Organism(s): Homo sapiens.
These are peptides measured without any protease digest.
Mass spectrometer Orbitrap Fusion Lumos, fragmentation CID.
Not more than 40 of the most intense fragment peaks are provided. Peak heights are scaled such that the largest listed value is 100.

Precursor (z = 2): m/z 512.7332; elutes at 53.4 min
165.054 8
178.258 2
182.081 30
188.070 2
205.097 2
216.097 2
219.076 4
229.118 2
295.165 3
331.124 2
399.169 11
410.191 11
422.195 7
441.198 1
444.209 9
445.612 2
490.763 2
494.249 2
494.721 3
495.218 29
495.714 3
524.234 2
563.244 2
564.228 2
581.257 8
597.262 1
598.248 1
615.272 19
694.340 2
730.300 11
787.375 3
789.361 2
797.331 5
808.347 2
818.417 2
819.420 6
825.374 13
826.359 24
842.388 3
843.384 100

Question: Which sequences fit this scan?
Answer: NTDLGNDLY (99%)

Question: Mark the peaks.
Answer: y1+ (182.081); b2+ (216.097); int(DL) (229.118); y2+ (295.165); b3+ (331.124); y3+ (410.191); b4+ (444.209); y4+ (524.234); y5-H2O+ (563.244); y5-NH3+ (564.228); y5+ (581.257); b6-H2O+ (597.262); b6-NH3+ (598.248); b6+ (615.272); y6+ (694.340); b7+ (730.300); b8-H2O+ (825.374); b8-NH3+ (826.359); b8+ (843.384)